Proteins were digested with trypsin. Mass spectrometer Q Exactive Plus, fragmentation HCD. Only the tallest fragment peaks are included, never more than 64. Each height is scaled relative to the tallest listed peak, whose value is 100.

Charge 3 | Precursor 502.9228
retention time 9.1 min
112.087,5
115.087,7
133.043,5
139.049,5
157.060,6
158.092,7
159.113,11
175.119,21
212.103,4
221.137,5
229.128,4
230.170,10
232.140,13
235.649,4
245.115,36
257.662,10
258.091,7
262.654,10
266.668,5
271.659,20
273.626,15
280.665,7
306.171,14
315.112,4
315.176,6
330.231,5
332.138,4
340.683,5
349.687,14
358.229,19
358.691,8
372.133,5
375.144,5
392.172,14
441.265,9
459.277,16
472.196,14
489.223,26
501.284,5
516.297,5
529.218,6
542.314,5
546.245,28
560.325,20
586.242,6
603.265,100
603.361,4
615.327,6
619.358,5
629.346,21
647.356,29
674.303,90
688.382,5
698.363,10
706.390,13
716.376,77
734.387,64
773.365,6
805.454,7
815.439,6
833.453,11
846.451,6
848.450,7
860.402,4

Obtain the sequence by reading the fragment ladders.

The 3+ precursor at m/z 502.9228 corresponds to a neutral mass of 1505.747 Da.

Reading the y ions from the C-terminus, with water plus a proton (19.018) as the start:
y1 175.119: +156.101 = R
y2 232.140: +57.021 = G
y3 392.172: +160.032 = C(+57.02)
y4 489.223: +97.051 = P
y5 546.245: +57.022 = G
y6 603.265: +57.020 = G
y7 674.303: +71.038 = A
y8 773.365: +99.062 = V
y9 860.402: +87.037 = S
MH+ exceeds the last y ion by 646.35, corresponding to an unread stretch

b ladder, starting at 1.007 for a proton, read from the N-terminus:
b1 358.229: +357.222 = Q with the terminal +229.16
b2 459.277: +101.048 = T
b3 560.325: +101.048 = T
b4 647.356: +87.031 = S
b5 734.387: +87.031 = S
b6 833.453: +99.066 = V

Peptide match (tmt)-QTTSSVAGGPC(cam)GR; calc. mass 1505.746 Da.

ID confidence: 99%
Fragment assignments: y1 (175.12); y2 (232.14); y3 (392.17); y4 (489.22); y4^2+ (245.12); y5 (546.25); y5^2+ (273.63); y6 (603.27); y7 (674.30); y8 (773.37); y9 (860.40); b1 (358.23); b2 (459.28); b3 (560.33); b4 (647.36); b5 (734.39); b6 (833.45); y1-17 (158.09); y3-17 (375.14); y4-17 (472.20); y5-17 (529.22); y6-17 (586.24); b2-18 (441.27); b3-18 (542.31); b4-18 (629.35); b5-18 (716.38); b6-18 (815.44); a1 (330.23); a4 (619.36); a5 (706.39); internal GGP (212.10); internal PC(cam) (258.09); internal GPC(cam) (315.11); internal GGPC(cam) (372.13); imm(R-17) (112.09); imm(C(cam)) (133.04); intact tag (230.17)